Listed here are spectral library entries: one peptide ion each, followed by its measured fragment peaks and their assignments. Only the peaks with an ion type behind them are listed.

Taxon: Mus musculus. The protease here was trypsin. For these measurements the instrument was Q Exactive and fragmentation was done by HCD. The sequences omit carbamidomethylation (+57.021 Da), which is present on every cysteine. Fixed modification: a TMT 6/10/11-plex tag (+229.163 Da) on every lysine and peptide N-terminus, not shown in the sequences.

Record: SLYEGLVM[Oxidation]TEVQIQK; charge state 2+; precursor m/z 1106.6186
136.076   6 imm Y
230.170   100 whole tag
289.207   17 a1
317.202   55 b1
376.275   44 y1
402.291   20 a2
412.275   7 b2-18
430.286   48 b2
486.324   5 y2-18
487.306   10 y2-17
504.334   38 y2
565.354   16 a3
593.350   32 b3
617.418   27 y3
694.396   9 a4
722.391   28 b4
728.452   6 y4-17
745.477   14 y4
779.413   42 b5
844.544   13 y5
864.502   22 a6
892.497   42 b6
963.570   13 a7
973.588   9 y6
991.567   21 b7
1074.620   24 p-64(2+)
1157.672   14 y8-64
1256.742   8 y9-64
Confidence: 99%

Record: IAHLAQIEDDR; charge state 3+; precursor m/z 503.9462
101.072   6 imm Q
110.072   86 imm H
112.087   7 imm R-17
158.093   11 y1-17
175.119   73 y1
200.103   9 int(AQ)
230.170   32 whole tag
276.179   45 b3(2+)
290.146   55 y2
315.259   12 a1
332.721   12 b4(2+)
343.255   34 b1
368.240   8 b5(2+)
386.296   10 a2
405.173   6 y3
414.292   100 b2
523.356   22 a3
551.351   67 b3
647.299   9 y5
846.395   11 y7
Confidence: 99%

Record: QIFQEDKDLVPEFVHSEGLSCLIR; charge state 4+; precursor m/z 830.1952
110.072   99 imm H
120.081   40 imm F
175.119   26 y1
199.108   15 int(PE-28)
225.098   14 int(HS)
227.102   38 int(PE)
230.170   36 whole tag
237.134   7 int(VH)
330.233   10 a1
358.228   35 b1
374.171   21 int(PEF)
443.318   6 a2
471.313   28 b2
473.291   6 int(DK)
577.292   17 y10-18(2+)
586.298   12 y10(2+)
588.320   6 int(DKD)
618.380   11 b3
648.350   13 y5
685.444   8 int(KDLV)
717.361   6 int(EDKD)
731.900   88 b8(2+)
746.441   7 b4
788.442   64 b9(2+)
818.454   32 y7
837.976   100 b10(2+)
875.481   6 b5
947.497   26 y8
951.024   23 b12(2+)
951.526   30 b12(2+) iso1
990.508   16 b6
1024.558   9 b13(2+)
1034.529   55 y9
1171.587   20 y10
Confidence: 99%

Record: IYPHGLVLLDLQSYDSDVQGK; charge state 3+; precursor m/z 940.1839
110.072   13 imm H
136.076   6 imm Y
230.170   26 whole tag
270.181   4 int(GLV)
315.259   5 a1
342.202   3 int(LLD)
343.254   12 b1
370.718   33 b4(2+)
376.276   9 y1
399.229   100 b5(2+)
433.297   30 y2
455.771   62 b6(2+)
505.305   46 b7(2+)
506.316   35 b2
544.328   6 y3-17
561.355   17 y3
561.847   12 b8(2+)
603.369   7 b3
618.389   3 b9(2+)
660.424   13 y4
675.901   17 b10(2+)
740.428   8 b4
775.450   5 y5
797.449   5 b5
862.482   9 y6
910.535   6 b6
977.510   6 y7
1009.603   5 b7
1140.572   3 y8
1227.600   4 y9
Confidence: 99%

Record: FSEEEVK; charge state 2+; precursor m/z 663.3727
102.055   3 imm E
217.082   2 int(SE)
230.170   100 whole tag
349.244   18 a1
376.276   41 y1
377.239   22 b1
436.277   4 a2
464.272   10 b2
475.345   23 y2
565.319   6 a3
586.377   5 y3-18
593.314   17 b3
604.388   13 y3
654.365   4 p-18(2+)
694.362   7 a4
715.416   3 y4-18
722.357   17 b4
733.430   10 y4
823.406   7 a5
851.399   29 b5
862.473   4 y5
922.471   3 a6
931.487   2 y6-18
949.505   16 y6
950.468   11 b6
Confidence: 99%